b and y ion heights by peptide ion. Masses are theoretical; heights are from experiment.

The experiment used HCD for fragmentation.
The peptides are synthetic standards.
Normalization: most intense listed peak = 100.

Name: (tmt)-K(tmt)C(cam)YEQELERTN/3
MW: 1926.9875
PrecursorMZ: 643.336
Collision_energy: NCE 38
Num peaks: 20
133.061 14 y1
234.108 10 y2
294.218 15 b1^2+
374.233 20 b2^2+
390.210 14 y3
455.765 20 b3^2+
519.252 6 y4
520.286 55 b4^2+
584.315 53 b5^2+
587.428 7 b1
632.336 32 y5
648.837 100 b6^2+
705.379 32 b7^2+
761.379 19 y6
769.900 41 b8^2+
889.437 17 y7
1018.480 8 y8
1039.565 3 b4
1181.543 4 y9
1341.574 5 y10

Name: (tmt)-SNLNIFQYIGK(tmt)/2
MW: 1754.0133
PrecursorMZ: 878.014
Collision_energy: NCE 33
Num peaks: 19
317.202 20 b1
376.276 31 y1
431.245 40 b2
433.297 100 y2
544.329 34 b3
546.381 46 y3
658.372 86 b4
709.445 51 y4
771.456 73 b5
837.503 32 y5
918.525 38 b6
984.572 73 y6
1046.583 48 b7
1097.656 21 y7
1209.646 39 b8
1211.699 26 y8
1322.731 25 b9
1324.783 10 y9
1438.826 9 y10

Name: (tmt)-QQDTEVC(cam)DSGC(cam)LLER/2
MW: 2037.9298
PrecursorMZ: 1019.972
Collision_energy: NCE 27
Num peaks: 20
175.119 47 y1
304.162 3 y2
358.229 41 b1
417.246 7 y3
486.287 18 b2
530.330 7 y4
601.314 97 b3
702.362 13 b4
747.382 4 y6
831.405 28 b5
834.414 100 y7
930.473 30 b6
949.441 6 y8
1090.504 6 b7
1109.471 12 y9
1205.531 55 b8
1208.540 13 y10
1292.563 5 b9
1438.630 21 y12
1681.716 5 y14

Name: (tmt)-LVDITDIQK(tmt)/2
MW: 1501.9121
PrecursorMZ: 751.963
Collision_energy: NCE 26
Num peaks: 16
343.254 55 b1
376.276 32 y1
442.323 39 b2
504.334 27 y2
557.350 100 b3
617.418 78 y3
670.434 27 b4
732.445 17 y4
771.481 11 b5
833.493 35 y5
886.508 70 b6
946.577 55 y6
999.592 15 b7
1061.604 30 y7
1127.651 12 b8
1160.672 32 y8

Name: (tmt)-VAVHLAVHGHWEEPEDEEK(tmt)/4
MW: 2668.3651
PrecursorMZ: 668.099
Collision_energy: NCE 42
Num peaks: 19
318.705 47 b4^2+
329.239 16 b1
375.247 17 b5^2+
376.276 100 y1
400.276 39 b2
410.766 18 b6^2+
460.300 10 b7^2+
499.344 69 b3
505.318 36 y2
528.829 12 b8^2+
557.340 14 b9^2+
625.870 10 b10^2+
634.361 24 y3
636.403 29 b4
783.431 8 b12^2+
820.524 16 b6
878.430 13 y5
919.593 12 b7
975.483 13 y6

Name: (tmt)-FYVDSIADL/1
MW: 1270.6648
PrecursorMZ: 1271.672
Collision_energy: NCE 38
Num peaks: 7
377.239 80 b1
540.302 70 b2
639.370 21 b3
754.397 100 b4
841.429 40 b5
954.513 7 b6
1140.578 9 b8

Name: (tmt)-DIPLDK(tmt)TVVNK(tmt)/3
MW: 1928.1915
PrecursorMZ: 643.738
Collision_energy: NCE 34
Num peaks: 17
345.197 59 b1
376.276 15 y1
458.281 44 b2
490.319 19 y2
570.855 11 b6^2+
573.884 100 y6^2+
589.387 22 y3
621.379 15 b7^2+
631.398 7 y7^2+
670.913 19 b8^2+
688.456 11 y4
720.447 11 b9^2+
736.466 52 y9^2+
777.469 4 b10^2+
783.445 33 b5
789.503 7 y5
793.008 15 y10^2+

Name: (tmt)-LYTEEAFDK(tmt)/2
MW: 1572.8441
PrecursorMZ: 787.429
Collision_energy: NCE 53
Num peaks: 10
343.254 100 b1
376.276 34 y1
491.303 4 y2
506.318 23 b2
607.365 10 b3
638.371 2 y3
709.408 3 y4
736.408 10 b4
838.451 1 y5
865.450 5 b5

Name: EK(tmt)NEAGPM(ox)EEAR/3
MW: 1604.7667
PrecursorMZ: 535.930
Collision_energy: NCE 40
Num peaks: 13
175.119 100 y1
246.156 52 y2
301.179 10 b3^2+
374.668 44 y6^2+
375.199 21 y3
487.308 81 b2
504.241 36 y4
601.351 58 b3
651.277 27 y5
730.393 27 b4
748.329 12 y6
805.351 32 y7
858.452 12 b6

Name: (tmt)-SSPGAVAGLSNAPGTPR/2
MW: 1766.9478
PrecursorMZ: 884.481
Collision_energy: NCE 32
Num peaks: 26
175.119 21 y1
272.172 21 y2
317.202 53 b1
373.219 3 y3
404.234 100 b2
430.241 2 y4
527.294 36 y5
558.308 13 b4
598.331 16 y6
629.346 35 b5
682.868 7 y15^2+
712.374 5 y7
726.384 4 y16^2+
728.414 38 b6
856.473 18 b8
912.490 6 y9
969.511 45 y10
1040.548 44 y11
1056.589 8 b10
1139.617 24 y12
1210.654 9 y13
1241.669 37 b12
1267.675 13 y14
1364.728 96 y15
1451.760 36 y16
1496.791 7 b15

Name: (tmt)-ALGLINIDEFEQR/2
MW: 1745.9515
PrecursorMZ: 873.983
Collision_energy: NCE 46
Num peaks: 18
175.119 61 y1
301.207 100 b1
303.178 68 y2
414.291 39 b2
432.220 7 y3
471.313 98 b3
579.289 22 y4
584.397 86 b4
697.481 29 b5
708.331 45 y5
811.524 27 b6
823.358 6 y6
924.608 3 b7
936.442 2 y7
1039.635 7 b8
1050.485 5 y8
1163.569 2 y9
1333.675 2 y11